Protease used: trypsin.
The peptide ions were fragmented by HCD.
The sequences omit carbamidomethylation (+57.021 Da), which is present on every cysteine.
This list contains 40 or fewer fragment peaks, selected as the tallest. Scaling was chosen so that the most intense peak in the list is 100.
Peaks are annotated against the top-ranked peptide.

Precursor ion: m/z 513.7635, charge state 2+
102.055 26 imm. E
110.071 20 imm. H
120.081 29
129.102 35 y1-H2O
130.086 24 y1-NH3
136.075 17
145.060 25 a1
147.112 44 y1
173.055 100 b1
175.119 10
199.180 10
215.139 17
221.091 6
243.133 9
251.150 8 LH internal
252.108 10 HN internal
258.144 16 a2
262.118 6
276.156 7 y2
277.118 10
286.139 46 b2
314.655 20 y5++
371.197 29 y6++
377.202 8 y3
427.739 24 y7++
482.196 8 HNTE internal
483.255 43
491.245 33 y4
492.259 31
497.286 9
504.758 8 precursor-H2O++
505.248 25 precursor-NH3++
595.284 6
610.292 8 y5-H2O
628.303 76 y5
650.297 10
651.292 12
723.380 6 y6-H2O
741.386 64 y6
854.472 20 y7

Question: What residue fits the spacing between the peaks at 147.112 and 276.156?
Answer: That is a gap of 129.044, so it matches glutamate (E) (residue mass 129.043).

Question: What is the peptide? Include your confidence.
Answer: (+43.01)-EILHNTEK (99%)

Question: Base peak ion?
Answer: Ion: b1. m/z: 173.055. Corresponds to the first residue (E), charge 1+.